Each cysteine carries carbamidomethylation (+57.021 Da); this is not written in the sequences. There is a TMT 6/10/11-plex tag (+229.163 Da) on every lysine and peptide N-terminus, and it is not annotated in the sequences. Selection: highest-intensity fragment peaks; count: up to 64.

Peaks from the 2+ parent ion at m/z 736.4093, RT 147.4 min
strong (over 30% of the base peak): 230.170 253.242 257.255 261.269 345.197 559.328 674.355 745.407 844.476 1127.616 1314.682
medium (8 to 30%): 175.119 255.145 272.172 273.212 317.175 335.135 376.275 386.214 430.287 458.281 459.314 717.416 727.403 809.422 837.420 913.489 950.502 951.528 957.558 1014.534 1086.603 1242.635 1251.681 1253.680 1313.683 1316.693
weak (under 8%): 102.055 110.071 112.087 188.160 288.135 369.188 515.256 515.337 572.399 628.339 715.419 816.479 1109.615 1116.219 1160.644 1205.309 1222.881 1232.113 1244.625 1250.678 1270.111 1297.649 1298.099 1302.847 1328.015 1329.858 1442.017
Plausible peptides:
#1 DITWVIENPR - 0.99
PTMs: only the fixed ones
Elemental formula: C64[13C]4H107N16[15N]O19
Precursor mass error: +0.5 ppm
Intensity explained: 43%
Bond coverage: 9 of 9
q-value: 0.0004
Taxon: Mytilus galloprovincialis
Observed mass: 1470.804 Da
Assignments: y1 = 175.119 | y2 = 272.172 | y3 = 386.214 | y4 = 515.256 | y5 = 628.339 | y6 = 727.403 | y7 = 913.489 | y8 = 1014.534 | y9 = 1127.616 | b1 = 345.197 | b2 = 458.281 | b3 = 559.328 | b4 = 745.407 | b5 = 844.476 | b6 = 957.558 | b7 = 1086.603 | y2-NH3 = 255.145 | y3-NH3 = 369.188 | y9-H2O = 1109.615 | a2 = 430.287 | a4 = 717.416 | a5 = 816.479 | imm(E) = 102.055 | imm(R-NH3) = 112.087 | tag ion = 230.170

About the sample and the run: The sample was taken from Mytilus galloprovincialis. Proteolysis: trypsin. Spectra were acquired on LTQ Orbitrap Elite.